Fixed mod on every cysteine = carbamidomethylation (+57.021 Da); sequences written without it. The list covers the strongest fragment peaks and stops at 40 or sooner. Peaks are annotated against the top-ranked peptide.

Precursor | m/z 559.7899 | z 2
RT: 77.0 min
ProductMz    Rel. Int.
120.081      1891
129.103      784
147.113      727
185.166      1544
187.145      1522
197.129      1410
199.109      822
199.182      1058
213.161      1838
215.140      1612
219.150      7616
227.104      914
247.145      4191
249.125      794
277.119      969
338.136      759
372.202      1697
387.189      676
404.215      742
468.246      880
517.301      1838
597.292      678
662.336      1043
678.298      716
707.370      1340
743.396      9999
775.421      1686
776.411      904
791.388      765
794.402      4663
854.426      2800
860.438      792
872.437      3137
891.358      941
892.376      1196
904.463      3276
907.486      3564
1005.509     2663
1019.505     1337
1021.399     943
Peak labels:
  147.113 y1 +K
  404.215 y3 +QE
  517.301 y4 +L
  743.396 y6 +PE
  372.202 y6(2+)
  872.437 y7 +E
  1019.505 y8 +F
  247.145 b2 +VF
  129.103 y1-H2O
  387.189 y3-NH3
  854.426 y7-H2O
  219.150 a2
  199.109 int(EP-CO)
  227.104 int(EP)
  249.125 int(FE-CO)
  277.119 int(FE)
  468.246 int(PELQ)
  597.292 int(PELQE)
  120.081 immonium F
Shortlist: {"VFEPELQEK": 0.99}
Mods: none
Chemical formula: C51H79N11O17
Calculated monoisotopic mass: 1117.5655 Da
Bonds covered: 6 of 8
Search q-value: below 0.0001
Protein: Inositol-3-phosphate synthase (inos-1, G5ED01)
Position in protein: 163-171
Measured neutral mass: 1117.565 Da
Probable co-eluting peptide: ITELEESIGK, charge 2, m/z 559.80; its peaks: b2 215.140, y6 662.336, y7 775.421, y8 904.463, y9 1005.509

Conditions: The sample material stems from Caenorhabditis elegans. Conditions of this sample: material: whole body; genotype: wild type; treatment: Pseudomonas lurida MYb11; time: 12 h post L4 (young adult); medium: peptone-free medium plates. For digestion, trypsin was used. Precursors were fragmented using HCD; instrument: Orbitrap Fusion Lumos.